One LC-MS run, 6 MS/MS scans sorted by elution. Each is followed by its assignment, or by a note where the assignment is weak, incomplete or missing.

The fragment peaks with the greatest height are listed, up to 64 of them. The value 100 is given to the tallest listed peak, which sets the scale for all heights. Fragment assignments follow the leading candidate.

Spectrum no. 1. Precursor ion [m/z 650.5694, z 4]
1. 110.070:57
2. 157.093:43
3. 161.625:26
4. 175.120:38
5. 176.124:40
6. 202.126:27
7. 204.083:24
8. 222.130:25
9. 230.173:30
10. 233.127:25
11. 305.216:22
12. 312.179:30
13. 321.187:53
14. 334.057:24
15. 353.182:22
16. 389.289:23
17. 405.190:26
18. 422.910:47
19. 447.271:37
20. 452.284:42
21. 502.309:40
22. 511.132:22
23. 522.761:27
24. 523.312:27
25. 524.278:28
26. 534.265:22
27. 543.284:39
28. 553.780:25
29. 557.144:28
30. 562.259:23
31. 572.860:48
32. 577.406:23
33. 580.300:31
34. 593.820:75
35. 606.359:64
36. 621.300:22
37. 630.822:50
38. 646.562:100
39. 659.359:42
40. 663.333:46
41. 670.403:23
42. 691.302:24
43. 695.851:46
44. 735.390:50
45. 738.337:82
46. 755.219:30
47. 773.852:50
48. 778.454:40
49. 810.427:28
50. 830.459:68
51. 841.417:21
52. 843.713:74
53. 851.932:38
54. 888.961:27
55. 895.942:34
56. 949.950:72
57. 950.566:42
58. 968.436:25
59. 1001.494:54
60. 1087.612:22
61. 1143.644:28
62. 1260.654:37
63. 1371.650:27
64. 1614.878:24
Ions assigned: Imm-H 110.070, y1 175.120, tag ion 305.216, y2 312.179, a2 524.278, b2-H2O 534.265, y9-NH3^2 553.780, b3-H2O 621.300, y10^2 630.822, b10^2 738.337, b11^2 773.852, y6 810.427, b14-H2O^2 949.950, b6 968.436, y10 1260.654, y11-H2O 1371.650
Peptide call: (+304.21)-C(+57.02)SSEEAQLEHAELQEQLHR picked at isotope +1 (probable)
Measured neutral mass: 2598.248 Da (M+1 peak)

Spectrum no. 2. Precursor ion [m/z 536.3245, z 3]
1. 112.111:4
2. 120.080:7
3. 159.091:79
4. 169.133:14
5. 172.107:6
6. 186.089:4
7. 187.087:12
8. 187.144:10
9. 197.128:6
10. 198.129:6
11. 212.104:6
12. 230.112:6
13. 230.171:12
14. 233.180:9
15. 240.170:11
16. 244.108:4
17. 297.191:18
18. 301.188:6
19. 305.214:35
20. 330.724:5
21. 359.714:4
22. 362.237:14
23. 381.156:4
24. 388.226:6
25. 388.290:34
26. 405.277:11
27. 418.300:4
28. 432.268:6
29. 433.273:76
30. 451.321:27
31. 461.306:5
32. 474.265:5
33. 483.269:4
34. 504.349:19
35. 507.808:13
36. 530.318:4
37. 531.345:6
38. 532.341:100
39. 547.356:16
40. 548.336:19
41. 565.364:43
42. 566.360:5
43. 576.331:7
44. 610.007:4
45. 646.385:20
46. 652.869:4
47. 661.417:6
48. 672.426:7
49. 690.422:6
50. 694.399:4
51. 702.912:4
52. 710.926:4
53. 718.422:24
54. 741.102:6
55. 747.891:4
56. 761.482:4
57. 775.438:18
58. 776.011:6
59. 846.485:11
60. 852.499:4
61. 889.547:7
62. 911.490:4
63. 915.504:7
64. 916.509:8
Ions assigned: Imm-W 159.091, internal T(-18.01)L-CO 169.133, internal T(-18.01)L 197.128, internal GAT(-18.01) 212.104, internal WG 244.108, tag ion 305.214, b1 362.237, a2 405.277, b2 433.273, y1 451.321, a3 504.349, p-H2O^3 530.318, b3 532.341, y2-H2O 547.356, y2-NH3 548.336, y2 565.364, y3-NH3 661.417, a4 690.422, b4 718.422, y4 761.482, b5 775.438, b6 846.485, y6 889.547
Peptide call: (+304.21)-GAVWGAT(-18.01)LNK(+304.21) (probable)
Measured neutral mass: 1605.952 Da

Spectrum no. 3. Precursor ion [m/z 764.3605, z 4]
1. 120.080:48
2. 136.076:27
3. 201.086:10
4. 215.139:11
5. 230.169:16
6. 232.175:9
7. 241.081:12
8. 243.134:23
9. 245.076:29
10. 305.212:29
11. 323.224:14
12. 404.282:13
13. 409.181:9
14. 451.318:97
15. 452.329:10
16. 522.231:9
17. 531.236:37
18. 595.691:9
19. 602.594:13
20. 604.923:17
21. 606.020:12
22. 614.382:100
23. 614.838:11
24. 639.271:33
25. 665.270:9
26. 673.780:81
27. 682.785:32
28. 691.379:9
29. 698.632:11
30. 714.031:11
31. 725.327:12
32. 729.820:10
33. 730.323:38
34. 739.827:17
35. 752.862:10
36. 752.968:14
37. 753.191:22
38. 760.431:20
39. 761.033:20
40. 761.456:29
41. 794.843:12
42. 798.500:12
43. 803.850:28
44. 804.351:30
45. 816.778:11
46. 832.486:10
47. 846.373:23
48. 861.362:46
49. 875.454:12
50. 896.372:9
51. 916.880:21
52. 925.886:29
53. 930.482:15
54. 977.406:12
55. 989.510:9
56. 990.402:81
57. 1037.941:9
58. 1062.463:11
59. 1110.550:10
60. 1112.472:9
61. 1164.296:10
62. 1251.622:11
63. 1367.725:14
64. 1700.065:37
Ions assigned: Imm-F 120.080, Imm-Y 136.076, internal EA 201.086, internal LE-CO 215.139, internal LE 243.134, internal ED 245.076, tag ion 305.212, y1 451.318, b6-H2O^2 522.231, b6^2 531.236, y2 614.382, b8^2 639.271, b9-H2O^2 673.780, b9^2 682.785, b10-H2O^2 730.323, y3 761.456, b11-H2O^2 794.843, b11^2 803.850, b11^2+i 804.351, y4 832.486, b4 846.373, b12^2 861.362, b13-H2O^2 916.880, b13^2 925.886, b14^2 990.402, b15-H2O^2 1037.941
Peptide call: (+304.21)-EC(+57.02)DHSQTDSLEDEEIEAFYK(+304.21) picked at isotope +1 (confident)
Measured neutral mass: 3053.413 Da (M+1 peak)

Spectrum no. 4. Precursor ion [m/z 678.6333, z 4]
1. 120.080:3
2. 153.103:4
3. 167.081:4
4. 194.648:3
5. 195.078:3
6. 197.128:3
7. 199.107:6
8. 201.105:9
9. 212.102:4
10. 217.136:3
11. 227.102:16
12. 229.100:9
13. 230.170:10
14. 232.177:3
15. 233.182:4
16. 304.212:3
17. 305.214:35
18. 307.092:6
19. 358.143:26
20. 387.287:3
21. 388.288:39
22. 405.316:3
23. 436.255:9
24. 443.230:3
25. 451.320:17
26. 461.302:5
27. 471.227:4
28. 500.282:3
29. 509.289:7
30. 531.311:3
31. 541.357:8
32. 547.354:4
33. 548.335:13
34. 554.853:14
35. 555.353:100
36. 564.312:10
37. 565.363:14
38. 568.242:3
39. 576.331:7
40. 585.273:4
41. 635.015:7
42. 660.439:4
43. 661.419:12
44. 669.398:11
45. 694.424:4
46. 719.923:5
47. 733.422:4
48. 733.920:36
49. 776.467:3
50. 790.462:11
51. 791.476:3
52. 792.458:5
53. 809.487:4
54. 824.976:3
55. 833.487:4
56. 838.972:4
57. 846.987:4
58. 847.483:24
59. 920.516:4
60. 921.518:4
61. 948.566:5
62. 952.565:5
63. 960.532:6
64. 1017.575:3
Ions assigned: internal PE-CO 199.107, internal PM-CO 201.105, internal NP 212.102, internal PE 227.102, internal PM 229.100, tag ion 305.214, internal PME 358.143, b1 436.255, y1 451.320, internal PMEI 471.227, y2-NH3 531.311, y2 548.335, b4^2 555.353, b2 564.312, internal PEMLN(-17.03) 568.242, internal PMEIN 585.273, y3 661.419, b6^2 669.398, b7^2 733.920, b8^2 790.462, y4 792.458, b9-NH3^2 838.972, b9^2 847.483, b11^2 960.532
Peptide call: (+304.21)-MQLK(+304.21)PMEINPEMLN(-17.03)K(+304.21) (possible) / (+304.21)-MQLK(+304.21)PMEIN(-17.03)PEMLNK(+304.21) (unlikely)
Too few site-determining ions to place the modification firmly.
Measured neutral mass: 2710.504 Da

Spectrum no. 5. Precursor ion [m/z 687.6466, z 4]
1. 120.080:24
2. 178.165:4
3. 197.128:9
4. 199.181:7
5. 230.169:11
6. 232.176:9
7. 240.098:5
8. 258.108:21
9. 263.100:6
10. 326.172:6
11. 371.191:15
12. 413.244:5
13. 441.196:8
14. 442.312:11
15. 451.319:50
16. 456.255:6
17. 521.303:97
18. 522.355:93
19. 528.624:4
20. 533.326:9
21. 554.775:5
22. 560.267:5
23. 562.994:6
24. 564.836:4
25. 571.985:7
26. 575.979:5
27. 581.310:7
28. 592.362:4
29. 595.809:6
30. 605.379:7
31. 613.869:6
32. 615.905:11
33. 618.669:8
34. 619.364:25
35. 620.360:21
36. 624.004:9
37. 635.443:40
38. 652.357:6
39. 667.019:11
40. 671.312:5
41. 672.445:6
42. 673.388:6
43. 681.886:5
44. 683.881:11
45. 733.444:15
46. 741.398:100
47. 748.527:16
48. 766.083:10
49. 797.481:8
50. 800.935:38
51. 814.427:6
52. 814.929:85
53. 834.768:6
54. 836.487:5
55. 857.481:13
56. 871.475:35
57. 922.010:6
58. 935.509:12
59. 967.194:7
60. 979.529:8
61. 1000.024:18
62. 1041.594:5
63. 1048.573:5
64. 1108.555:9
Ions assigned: Imm-F 120.080, internal PV 197.128, internal QE-H2O 240.098, internal QE 258.108, internal PVE 326.172, internal IQE 371.191, internal PVED 441.196, y1 451.319, b4^2 521.303, y2 522.355, a3 581.310, b6^2 619.364, y3 635.443, b7^2 683.881, b8^2 741.398, y4 748.527, b9^2 814.929, b10^2 871.475, b11^2 935.509, b12^2 1000.024, b4 1041.594
Peptide call: (+304.21)-SC(+57.02)GK(+304.21)PVEDFIQELLAK(+304.21) picked at isotope +1 (confident)
Measured neutral mass: 2746.557 Da (M+1 peak)

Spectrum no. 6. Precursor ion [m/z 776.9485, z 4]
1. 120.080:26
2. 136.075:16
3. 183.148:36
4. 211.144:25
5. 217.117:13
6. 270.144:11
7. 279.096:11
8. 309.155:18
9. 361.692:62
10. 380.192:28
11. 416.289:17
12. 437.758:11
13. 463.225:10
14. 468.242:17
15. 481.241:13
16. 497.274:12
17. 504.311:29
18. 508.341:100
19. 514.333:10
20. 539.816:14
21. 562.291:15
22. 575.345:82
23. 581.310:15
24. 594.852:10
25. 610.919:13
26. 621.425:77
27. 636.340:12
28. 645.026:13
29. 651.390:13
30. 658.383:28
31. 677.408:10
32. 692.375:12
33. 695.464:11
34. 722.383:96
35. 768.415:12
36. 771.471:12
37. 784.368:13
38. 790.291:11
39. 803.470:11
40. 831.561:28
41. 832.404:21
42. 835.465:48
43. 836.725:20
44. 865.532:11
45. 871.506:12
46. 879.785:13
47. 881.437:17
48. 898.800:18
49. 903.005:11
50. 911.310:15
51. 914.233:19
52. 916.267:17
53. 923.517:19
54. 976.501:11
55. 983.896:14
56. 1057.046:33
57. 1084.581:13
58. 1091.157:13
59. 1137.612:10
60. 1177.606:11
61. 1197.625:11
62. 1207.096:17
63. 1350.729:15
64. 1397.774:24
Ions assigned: y5^2 416.289, b3 504.311, y2 508.341, b4 575.345, y3 621.425, b5-CH4SO 658.383, b5 722.383, b6-CH4SO 771.471, y5 831.561, b6 835.465, b19-H2O^2 1084.581, b10-H2O 1197.625
Peptide call: (+304.21)-GAAAM(+15.99)IPGPQ(+0.98)TVATEIRSLSPIIGK(+304.21) picked at isotope +1 (likely) / (+304.21)-GAAAM(+15.99)IPGPQTVATEIRSLSPIIGK(+304.21) picked at isotope +2 (unlikely)
Deamidation and a 13C precursor both add about 1 Da.
Measured neutral mass: 3103.765 Da (M+1 peak)

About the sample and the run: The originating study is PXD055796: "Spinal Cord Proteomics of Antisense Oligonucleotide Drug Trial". The biological source of the sample is Homo sapiens. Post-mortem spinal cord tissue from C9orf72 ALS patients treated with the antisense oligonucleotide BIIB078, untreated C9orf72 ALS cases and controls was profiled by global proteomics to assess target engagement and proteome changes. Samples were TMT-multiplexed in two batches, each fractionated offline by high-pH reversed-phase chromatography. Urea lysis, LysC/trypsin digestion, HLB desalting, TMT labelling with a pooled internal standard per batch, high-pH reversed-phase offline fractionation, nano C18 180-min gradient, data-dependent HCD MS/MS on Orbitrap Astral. Protease for the digest: trypsin. For these measurements the instrument was Orbitrap Astral and fragmentation was done by HCD.